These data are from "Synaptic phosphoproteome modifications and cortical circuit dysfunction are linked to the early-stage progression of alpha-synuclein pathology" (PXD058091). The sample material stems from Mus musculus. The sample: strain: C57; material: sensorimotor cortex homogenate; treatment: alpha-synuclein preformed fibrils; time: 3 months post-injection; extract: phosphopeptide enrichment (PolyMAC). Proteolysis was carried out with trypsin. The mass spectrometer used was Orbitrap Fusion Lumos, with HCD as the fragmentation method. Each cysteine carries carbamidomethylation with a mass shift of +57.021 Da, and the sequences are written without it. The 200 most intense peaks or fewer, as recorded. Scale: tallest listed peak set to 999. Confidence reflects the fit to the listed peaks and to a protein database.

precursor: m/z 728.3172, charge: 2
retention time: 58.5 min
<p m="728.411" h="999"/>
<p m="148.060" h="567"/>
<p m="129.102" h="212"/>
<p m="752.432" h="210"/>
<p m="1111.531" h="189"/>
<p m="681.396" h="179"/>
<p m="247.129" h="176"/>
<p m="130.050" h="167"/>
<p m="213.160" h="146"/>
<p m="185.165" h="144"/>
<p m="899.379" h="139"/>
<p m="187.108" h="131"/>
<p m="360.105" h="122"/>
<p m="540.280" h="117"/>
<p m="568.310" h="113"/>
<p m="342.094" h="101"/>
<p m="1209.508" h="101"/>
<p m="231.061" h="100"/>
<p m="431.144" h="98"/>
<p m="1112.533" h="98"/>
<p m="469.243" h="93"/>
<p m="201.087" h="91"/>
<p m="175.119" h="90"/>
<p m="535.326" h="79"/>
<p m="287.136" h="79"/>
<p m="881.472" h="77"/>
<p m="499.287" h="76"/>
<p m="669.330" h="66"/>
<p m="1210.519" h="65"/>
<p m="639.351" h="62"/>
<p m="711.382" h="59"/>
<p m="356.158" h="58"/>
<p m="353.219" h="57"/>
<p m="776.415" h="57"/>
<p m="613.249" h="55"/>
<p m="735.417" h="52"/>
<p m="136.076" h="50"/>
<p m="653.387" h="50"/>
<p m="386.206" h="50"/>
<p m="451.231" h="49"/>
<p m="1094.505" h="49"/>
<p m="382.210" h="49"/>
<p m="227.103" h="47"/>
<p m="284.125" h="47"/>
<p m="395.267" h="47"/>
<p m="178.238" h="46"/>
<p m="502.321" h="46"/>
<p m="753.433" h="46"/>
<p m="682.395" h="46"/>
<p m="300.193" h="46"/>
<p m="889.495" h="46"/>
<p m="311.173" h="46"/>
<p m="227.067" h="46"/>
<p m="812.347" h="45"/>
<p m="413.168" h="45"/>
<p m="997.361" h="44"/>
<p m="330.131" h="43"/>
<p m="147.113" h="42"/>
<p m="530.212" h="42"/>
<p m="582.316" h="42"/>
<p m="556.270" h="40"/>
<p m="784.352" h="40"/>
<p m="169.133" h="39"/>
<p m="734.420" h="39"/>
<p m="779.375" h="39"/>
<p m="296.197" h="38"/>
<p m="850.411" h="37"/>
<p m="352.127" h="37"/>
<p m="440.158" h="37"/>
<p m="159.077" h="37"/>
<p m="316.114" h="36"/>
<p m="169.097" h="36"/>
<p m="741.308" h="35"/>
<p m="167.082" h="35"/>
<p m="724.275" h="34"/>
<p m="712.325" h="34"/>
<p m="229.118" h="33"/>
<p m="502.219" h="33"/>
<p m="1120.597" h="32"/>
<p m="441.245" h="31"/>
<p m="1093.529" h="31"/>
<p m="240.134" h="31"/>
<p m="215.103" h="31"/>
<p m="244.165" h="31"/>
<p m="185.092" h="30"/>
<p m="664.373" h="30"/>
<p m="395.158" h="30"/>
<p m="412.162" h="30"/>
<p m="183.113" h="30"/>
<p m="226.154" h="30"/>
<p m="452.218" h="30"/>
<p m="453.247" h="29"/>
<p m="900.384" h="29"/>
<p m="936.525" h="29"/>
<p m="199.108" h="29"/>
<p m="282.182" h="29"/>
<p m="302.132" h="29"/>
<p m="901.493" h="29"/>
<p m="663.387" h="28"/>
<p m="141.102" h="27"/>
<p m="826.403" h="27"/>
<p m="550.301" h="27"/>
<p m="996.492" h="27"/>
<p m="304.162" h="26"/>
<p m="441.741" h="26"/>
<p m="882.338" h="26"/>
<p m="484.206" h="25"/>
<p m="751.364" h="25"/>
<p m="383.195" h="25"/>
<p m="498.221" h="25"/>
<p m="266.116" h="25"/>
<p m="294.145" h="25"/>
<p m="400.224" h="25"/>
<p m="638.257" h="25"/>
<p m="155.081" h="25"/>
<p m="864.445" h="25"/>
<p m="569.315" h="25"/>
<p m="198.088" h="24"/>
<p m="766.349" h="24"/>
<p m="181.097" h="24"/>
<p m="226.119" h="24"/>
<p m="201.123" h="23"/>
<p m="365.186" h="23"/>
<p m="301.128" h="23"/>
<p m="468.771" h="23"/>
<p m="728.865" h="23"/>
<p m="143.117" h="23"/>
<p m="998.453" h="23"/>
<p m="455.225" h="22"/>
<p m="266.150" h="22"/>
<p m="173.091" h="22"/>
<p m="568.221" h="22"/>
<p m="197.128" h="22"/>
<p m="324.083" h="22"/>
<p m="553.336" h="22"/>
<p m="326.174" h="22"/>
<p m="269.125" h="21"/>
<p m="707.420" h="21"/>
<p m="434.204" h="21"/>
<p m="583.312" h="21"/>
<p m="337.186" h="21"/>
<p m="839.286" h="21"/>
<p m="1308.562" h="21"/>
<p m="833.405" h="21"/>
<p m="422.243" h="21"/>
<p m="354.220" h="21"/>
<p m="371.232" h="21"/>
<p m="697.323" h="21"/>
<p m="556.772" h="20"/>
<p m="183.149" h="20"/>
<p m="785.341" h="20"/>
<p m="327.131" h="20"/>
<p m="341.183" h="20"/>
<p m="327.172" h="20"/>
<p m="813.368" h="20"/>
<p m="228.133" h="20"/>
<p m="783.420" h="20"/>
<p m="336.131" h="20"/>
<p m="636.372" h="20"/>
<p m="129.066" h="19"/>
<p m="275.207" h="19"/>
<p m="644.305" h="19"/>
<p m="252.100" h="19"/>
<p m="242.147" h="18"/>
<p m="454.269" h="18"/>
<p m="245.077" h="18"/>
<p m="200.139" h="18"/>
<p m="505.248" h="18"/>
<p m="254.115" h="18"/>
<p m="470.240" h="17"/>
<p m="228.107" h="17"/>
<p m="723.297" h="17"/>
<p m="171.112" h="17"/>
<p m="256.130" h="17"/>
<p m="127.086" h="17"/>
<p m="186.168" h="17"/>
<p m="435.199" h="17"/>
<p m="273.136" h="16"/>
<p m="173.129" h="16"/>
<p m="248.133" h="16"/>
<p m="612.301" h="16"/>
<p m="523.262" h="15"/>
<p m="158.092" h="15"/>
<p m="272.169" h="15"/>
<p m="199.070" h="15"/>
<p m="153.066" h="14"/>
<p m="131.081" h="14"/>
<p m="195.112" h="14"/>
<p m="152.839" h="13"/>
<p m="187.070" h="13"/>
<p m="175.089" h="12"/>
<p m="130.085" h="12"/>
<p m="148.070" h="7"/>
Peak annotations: 148.060 [y1], 752.432 [b8-H3PO4], 1111.531 [b11-H3PO4], 681.396 [b7-H3PO4], 247.129 [y2], 130.050 [y1-H2O], 213.160 [b2], 185.165 [a2], 360.105 [internal EDD], 568.310 [b6-H3PO4], 342.094 [internal EDD-H2O], 1209.508 [b11], 431.144 [internal AEDD], 1112.533 [b11-H3PO4 isotope], 287.136 [internal SAQ], 881.472 [b9-H3PO4], 499.287 [b5], 1210.519 [b11 isotope], 353.219 [b4-H2O], 386.206 [internal VSAQ], 753.433 [b8-H3PO4 isotope], 682.395 [b7-H3PO4 isotope], 300.193 [b3], 330.131 [internal DDV], 779.375 [b7], 850.411 [b8], 352.127 [internal S(+79.97)LA], 316.114 [internal AED], 229.118 [y2-H2O], 282.182 [b3-H2O], 996.492 [b10-H3PO4], 569.315 [b6-H3PO4 isotope], 269.125 [internal SAQ-H2O], 1308.562 [b12], 354.220 [b4-H2O isotope], 371.232 [b4], 186.168 [a2 isotope], 248.133 [y2 isotope]
Putative peptide: IVSAQS(+79.97)LAEDDVE
Certainty: 98%
Next best: none
Elemental formula: C57H95N14O28P
Monoisotopic mass: 1454.6178 Da
Cleavages seen: 8 of 12
Protein match: Mitochondrial import receptor subunit TOM20 homolog (Tomm20, Q9DCC8)
Residues: 133-145